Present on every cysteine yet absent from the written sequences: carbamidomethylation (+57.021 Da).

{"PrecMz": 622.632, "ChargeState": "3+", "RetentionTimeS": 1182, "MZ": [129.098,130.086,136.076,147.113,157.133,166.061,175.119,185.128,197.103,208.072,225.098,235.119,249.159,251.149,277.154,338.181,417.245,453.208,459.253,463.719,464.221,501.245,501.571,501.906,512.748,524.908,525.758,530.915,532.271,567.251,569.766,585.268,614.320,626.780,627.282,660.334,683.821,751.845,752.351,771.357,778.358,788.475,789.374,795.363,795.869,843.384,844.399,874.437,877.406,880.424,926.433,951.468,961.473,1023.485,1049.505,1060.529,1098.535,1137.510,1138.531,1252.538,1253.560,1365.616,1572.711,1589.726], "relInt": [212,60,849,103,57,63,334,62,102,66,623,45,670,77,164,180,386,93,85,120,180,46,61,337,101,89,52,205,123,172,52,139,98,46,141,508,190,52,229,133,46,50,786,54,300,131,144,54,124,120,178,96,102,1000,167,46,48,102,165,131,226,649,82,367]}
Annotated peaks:
ion	m/z
y1 +R	175.119
y3 +IE	417.245
y4 +D	532.271
y5 +Q	660.334
y6 +E	789.374
y7 +H	926.433
y7^2+	463.719
y8 +P	1023.485
y9 +N	1137.510
y10 +D	1252.538
y10^2+	626.780
y12^2+ +HL	751.845
y12^3+	501.571
y13 +S	1589.726
y13^2+	795.363
b2 +LY	277.154
b4 +SH	501.245
b5 +L	614.320
y6-H2O	771.357
y13-NH3	1572.711
a2	249.159
int(SH-CO)	197.103
int(SH)	225.098
int(PH)	235.119
int(HL)	251.149
int(SHL)	338.181
int(SHLD)	453.208
immonium Y	136.076
Putative peptide: LYSHLDNPHEQDIER [confident]
Mods: none
Elemental formula: C80H120N24O28
Share of listed intensity explained: 59%
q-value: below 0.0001
From protein: Aconitate hydratase, mitochondrial (SMACR_03518, A0A8S9A201)
Precursor neutral mass: 1864.874 Da
Order not fixed by the main ion series: L1-Y2, I13-E14

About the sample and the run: The sample under study is from Sordaria macrospora. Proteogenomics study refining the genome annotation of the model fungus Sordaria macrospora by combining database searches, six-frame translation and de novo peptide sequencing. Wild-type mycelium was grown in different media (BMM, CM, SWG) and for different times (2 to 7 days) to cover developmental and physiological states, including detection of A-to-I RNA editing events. The sample: strain: R19027 (wild type); genotype: wild type; genome: PRJNA391581; material: mycelium; time: 7 days; medium: BMM liquid medium; method: trypsin digestion, pH 8. Enzymatic digestion was performed using trypsin.